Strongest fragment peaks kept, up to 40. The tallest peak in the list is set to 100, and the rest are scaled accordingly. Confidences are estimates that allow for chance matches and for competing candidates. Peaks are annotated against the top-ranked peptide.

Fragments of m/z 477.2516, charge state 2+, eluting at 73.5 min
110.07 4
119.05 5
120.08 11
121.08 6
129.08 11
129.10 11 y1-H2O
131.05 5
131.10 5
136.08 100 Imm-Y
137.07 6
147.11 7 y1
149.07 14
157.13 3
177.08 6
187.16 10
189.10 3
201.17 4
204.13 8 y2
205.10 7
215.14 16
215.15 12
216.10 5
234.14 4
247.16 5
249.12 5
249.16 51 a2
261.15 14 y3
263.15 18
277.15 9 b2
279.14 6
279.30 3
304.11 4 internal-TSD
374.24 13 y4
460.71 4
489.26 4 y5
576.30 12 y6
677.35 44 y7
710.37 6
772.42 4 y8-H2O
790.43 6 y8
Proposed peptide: YLTSDLGGK (prob. 99%)
Modifications: none | Chemical formula: C42H68N10O15 | Bond coverage: 8 of 8 | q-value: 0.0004 | Measured neutral mass: 952.489 Da

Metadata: The sample is from Physcomitrium patens. The study asks how loss of the plastid/mitochondrial glutathione reductase GR1 affects the moss proteome and redox balance. Wild-type background (redox sensor line) and gr1 knockout protonema were metabolically labelled with 15N and mixed, under low light or after 1 h of high light, with one label swap per light condition. Conditions of this sample: material: protonema; treatment: low light; mixed genotypes: wild type background (plastid roGFP2 sensor line) and gr1 knockout. Proteins were proteolysed with trypsin. MS instrument: Q Exactive | fragmentation: HCD.